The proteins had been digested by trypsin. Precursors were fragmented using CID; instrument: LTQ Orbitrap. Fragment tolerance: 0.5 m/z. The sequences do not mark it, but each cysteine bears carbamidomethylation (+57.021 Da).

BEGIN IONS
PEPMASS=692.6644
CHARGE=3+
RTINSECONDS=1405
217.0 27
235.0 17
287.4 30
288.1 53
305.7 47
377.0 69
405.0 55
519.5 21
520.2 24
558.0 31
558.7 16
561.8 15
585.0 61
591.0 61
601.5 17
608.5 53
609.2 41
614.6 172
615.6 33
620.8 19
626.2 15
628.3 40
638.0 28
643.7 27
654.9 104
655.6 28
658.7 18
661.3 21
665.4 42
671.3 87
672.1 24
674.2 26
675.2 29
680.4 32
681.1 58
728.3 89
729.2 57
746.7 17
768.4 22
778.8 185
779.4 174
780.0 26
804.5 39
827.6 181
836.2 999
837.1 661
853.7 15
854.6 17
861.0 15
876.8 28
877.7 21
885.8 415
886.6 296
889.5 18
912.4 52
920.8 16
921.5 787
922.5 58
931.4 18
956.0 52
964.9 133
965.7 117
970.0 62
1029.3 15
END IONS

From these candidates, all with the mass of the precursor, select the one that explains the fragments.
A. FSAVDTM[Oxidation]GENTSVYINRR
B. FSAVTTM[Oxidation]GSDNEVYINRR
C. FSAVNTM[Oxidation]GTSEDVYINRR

Choose A, FSAVDTM[Oxidation]GENTSVYINRR. The b and y ions that match come to 16 for A, 8 for B and 13 for C.

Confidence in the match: confident
Matched peaks:
ion	m/z
y11^2	654.9
y12^2	728.3
y13^2	778.8
y14^2	836.2
y15^2	885.8
y16^2	921.5
y16^3	614.6
y17^2	964.9
b5	520.2
b7	768.4
y14-H2O^2	827.6
b3-H2O	288.1